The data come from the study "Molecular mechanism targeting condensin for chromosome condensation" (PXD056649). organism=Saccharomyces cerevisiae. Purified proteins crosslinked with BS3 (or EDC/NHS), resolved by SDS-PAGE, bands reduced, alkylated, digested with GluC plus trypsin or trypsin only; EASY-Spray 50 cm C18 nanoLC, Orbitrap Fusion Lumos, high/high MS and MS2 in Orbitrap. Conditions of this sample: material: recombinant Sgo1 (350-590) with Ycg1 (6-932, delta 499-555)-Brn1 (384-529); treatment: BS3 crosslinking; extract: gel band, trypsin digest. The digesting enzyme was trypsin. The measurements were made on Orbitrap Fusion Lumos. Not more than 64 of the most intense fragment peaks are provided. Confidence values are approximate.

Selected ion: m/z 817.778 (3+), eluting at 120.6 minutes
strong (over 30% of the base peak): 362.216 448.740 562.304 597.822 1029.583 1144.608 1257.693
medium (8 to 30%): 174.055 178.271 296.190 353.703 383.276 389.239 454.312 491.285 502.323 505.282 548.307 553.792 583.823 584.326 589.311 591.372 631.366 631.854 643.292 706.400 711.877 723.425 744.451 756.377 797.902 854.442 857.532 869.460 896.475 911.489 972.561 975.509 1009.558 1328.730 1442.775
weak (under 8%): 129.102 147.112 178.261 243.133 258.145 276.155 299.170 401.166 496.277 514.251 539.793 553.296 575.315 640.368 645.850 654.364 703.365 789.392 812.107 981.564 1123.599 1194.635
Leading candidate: RLIAHDW(+3.99)LNALDGDLIELLEK
Probability: 90%
Molecular formula: C110H179N29O34 | Calculated mass: 2450.3169 Da | Intensity explained: 80% | From protein: Condensin complex subunit 3 (YCG1, Q06680) | Residues: 297-317 | Species: Saccharomyces cerevisiae | Observed mass: 2450.312 Da | Residues whose order the peaks leave open: R1-I3
Fragment annotation: 597.822 = b10^2+, 448.740 = b7^2+, 1144.608 = y10, 562.304 = b9^2+, 1029.583 = y9, 1257.693 = y11, 706.400 = b6, 505.282 = b8^2+, 797.902 = b14^2+, 631.366 = y5, 1442.775 = y13, 591.372 = b5, 589.311 = b10-NH3^2+, 1328.730 = y12, 454.312 = b4, 353.703 = b6^2+, 1009.558 = b8, 502.323 = y4, 711.877 = b12^2+, 744.451 = y6, 857.532 = y7, 553.792 = b9-NH3^2+, 854.442 = b15^2+, 896.475 = b7, 389.239 = y3, 975.509 = b17^2+, 383.276 = b3, 972.561 = y8, 296.190 = b5^2+, 654.364 = b11^2+, 1123.599 = b9, 276.155 = y2, 496.277 = b8-H2O^2+, 789.392 = b14-NH3^2+, 258.145 = y2-H2O, 147.112 = y1, 553.296 = b9-H2O^2+, 981.564 = a8, 129.102 = y1-H2O, 703.365 = b12-NH3^2+, 401.166 = int. LDGD, 1194.635 = b10, 299.170 = int. LNA, 812.107 = parent-NH3^3+, 243.133 = int. IE, 645.850 = b11-NH3^2+